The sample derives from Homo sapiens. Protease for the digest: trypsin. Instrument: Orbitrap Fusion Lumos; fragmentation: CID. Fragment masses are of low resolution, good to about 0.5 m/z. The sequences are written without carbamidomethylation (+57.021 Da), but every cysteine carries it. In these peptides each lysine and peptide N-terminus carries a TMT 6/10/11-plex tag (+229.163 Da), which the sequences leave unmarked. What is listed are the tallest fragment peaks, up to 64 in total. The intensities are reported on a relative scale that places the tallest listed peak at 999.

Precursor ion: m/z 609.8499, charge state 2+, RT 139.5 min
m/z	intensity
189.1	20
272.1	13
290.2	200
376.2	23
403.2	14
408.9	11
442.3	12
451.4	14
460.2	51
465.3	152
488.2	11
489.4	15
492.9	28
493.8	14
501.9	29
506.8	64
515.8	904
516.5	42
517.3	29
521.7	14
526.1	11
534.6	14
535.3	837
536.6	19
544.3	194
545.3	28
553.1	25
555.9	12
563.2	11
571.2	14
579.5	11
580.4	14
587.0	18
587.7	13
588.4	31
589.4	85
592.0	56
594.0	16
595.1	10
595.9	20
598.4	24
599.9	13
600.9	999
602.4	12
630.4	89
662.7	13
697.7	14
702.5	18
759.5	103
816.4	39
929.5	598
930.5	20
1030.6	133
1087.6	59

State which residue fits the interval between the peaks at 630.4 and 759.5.
The match is glutamate (E): gap 129.1, residue mass 129.0.

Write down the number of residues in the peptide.
It contains 9 residues.

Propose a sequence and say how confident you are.
  TWIEGLTGL	confident

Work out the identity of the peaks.
y3 = 290.2, y5 = 460.2, y6 = 589.4, b2 = 517.3, b3 = 630.4, b4 = 759.5, b5 = 816.4, b6 = 929.5, b7 = 1030.6, b8 = 1087.6, precursor-18^2 = 600.9, b6 M+1 = 930.5

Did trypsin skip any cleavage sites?
No missed cleavages.

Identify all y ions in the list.
y3, y5 and y6.

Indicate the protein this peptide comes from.
Calponin-2 (CNN2, Q99439), residues 36 to 44.